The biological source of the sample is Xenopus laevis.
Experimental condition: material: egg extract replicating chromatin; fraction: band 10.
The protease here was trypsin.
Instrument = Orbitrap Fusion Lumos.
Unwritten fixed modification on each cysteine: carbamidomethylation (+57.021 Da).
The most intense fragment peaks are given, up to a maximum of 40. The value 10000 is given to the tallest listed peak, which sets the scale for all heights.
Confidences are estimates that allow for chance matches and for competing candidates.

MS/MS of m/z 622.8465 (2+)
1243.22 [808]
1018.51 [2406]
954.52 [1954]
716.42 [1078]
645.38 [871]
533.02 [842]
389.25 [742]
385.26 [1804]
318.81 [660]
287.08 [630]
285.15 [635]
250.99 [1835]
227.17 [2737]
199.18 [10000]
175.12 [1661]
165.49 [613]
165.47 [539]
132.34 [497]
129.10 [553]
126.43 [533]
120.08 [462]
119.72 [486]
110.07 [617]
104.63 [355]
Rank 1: LIGNMAM(ox)LPIR
Certainty: 95%
Formula: C54H97N15O14S2
Theoretical neutral mass: 1243.6781 Da
Backbone bonds with an ion: 5 of 10
Precursor neutral mass: 1243.678 Da
Order not fixed by the main ion series: G3-M5, M7-L8, P9-I10
Peak assignments:
175.12 y1
385.26 y3
645.38 y5
716.42 y6
1018.51 y9
227.17 b2
954.52 y9-64
199.18 a2
285.15 int IGN